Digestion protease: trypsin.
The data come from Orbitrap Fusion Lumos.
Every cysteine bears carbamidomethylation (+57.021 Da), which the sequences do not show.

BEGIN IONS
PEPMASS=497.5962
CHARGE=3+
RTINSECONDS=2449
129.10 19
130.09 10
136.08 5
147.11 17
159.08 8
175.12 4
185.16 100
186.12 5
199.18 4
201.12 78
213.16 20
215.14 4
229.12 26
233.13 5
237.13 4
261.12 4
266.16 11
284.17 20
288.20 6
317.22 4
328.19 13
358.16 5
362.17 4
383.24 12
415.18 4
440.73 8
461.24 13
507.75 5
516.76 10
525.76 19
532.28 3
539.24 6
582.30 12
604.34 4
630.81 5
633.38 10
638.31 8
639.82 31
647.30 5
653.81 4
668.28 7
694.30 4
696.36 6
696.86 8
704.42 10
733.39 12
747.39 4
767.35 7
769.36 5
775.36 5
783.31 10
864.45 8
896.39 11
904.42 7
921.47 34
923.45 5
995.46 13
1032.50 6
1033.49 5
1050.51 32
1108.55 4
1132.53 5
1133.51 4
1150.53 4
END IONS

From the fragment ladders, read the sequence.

Precursor neutral mass is 1489.767 Da (m/z 497.5962, charge state 3+).

Start at 19.018 (water plus a proton) and follow the y series from the C-terminus:
y1 147.11: +128.09 = K
y2 284.17: +137.06 = H
y3 383.24: +99.07 = V
y5 633.38: +250.14 = a gap consistent with H + L/I
y6 704.42: +71.04 = A
y7 864.45: +160.03 = C(+57.02)
y8 921.47: +57.02 = G
y9 1050.51: +129.04 = E
Delta mass, final y ion to intact peptide (MH+): 440.26 = an unresolved gap

b series, read from the N-terminus, beginning at a proton (1.007):
b2 213.16: +212.15 = a gap consistent with L/I + V
b3 328.19: +115.03 = D
b? 995.46: +667.27 = an unresolved gap
b? 1108.55: +113.09 = L/I
Remainder from the last b ion to MH+ minus water: 364.21 = an unresolved gap

Between the cleavages of b 328.19 and y 1050.51, by the precursor mass: 113.08 = L/I
Between the cleavages of b 995.46 and y 633.38, by the precursor mass: 137.06 = H

That gives [212.15]DLEGCAHLVHK; these steps do not settle the rest. L is written for L/I.

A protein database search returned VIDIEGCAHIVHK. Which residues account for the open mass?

Gap 212.15 -> VI (212.152)
The whole peptide comes to 1489.771 Da, against 1489.767 measured.

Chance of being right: 0.99
Ions assigned:
* 129.10 = y1-H2O
* 130.09 = y1-NH3
* 147.11 = y1
* 185.16 = a2
* 201.12 = int(ID-CO)
* 213.16 = b2
* 229.12 = int(ID)
* 237.13 = int(VH)
* 266.16 = y2-H2O
* 284.17 = y2
* 328.19 = b3
* 358.16 = int(DIE)
* 383.24 = y3
* 415.18 = int(DIEG)
* 461.24 = y8++
* 516.76 = y9-H2O++
* 525.76 = y9++
* 582.30 = y10++
* 630.81 = y11-H2O++
* 633.38 = y5
* 639.82 = y11++
* 696.36 = y12++
* 696.86 = y12++ iso1
* 704.42 = y6
* 769.36 = b7-H2O
* 864.45 = y7
* 921.47 = y8
* 995.46 = b9
* 1032.50 = y9-H2O
* 1033.49 = y9-NH3
* 1050.51 = y9
* 1108.55 = b10